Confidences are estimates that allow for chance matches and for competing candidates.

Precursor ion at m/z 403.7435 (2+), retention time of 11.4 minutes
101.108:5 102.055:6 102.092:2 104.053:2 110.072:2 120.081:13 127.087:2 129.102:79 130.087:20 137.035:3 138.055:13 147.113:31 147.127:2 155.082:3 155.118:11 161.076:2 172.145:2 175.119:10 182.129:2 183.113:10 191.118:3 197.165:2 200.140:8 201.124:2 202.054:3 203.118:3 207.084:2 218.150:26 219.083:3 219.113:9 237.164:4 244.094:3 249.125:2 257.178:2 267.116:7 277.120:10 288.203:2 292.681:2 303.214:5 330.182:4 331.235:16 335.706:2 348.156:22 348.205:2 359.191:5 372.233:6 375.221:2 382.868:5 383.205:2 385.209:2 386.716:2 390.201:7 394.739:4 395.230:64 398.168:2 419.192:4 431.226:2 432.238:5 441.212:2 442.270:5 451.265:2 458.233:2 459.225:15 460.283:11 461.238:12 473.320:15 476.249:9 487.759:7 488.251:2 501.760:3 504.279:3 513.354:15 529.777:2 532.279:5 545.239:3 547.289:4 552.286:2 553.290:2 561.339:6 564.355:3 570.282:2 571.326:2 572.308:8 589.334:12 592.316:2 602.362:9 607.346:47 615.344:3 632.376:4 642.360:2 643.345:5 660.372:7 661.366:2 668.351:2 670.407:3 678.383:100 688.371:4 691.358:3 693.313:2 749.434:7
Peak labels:
* 147.113 = y1 +K
* 218.150 = y2 +A
* 331.235 = y3 +I
* 607.346 = y5 +FE
* 678.383 = y6 +A
* 200.140 = b2 +KA
* 476.249 = b4 +FE
* 589.334 = b5 +I
* 660.372 = b6 +A
* 129.102 = y1-H2O
* 130.087 = y1-NH3
* 201.124 = y2-NH3
* 442.270 = y4-H2O
* 182.129 = b2-H2O
* 183.113 = b2-NH3
* 330.182 = b3-NH3
* 459.225 = b4-NH3
* 571.326 = b5-H2O
* 572.308 = b5-NH3
* 642.360 = b6-H2O
* 643.345 = b6-NH3
* 101.108 = a1
* 172.145 = a2
* 561.339 = a5
* 632.376 = a6
* 394.739 = precursor-H2O++
* 395.230 = precursor-NH3++
* 191.118 = AF-CO internal
* 219.113 = AF internal
* 249.125 = FE-CO internal
* 277.120 = FE internal
* 348.156 = AFE internal
* 390.201 = FEI internal
* 461.238 = AFEI internal
* 102.055 = imm. E
* 120.081 = imm. F
Best hit: KAFEIAK
Est. probability: 99%
Other contenders: none
Chemical formula: C38H63N9O10; Calculated mass: 805.4698 Da; Mass error: +3.3 ppm; Backbone bonds with an ion: 5 of 6; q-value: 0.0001; From protein: Acetolactate synthase (ilvB, Q6LZH8); Species: Methanococcus maripaludis; Observed mass: 805.472 Da; Order not shown by the fragments: F3-E4

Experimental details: The study's record names Nitratidesulfovibrio vulgaris str. Hildenborough and Methanococcus maripaludis S2. Sample conditions: treatment: monoculture; material: whole cells; medium: CCMA medium, anaerobic, 37 °C; time: stationary phase. Cleaved with trypsin. Instrument: Orbitrap Exploris 480, HCD.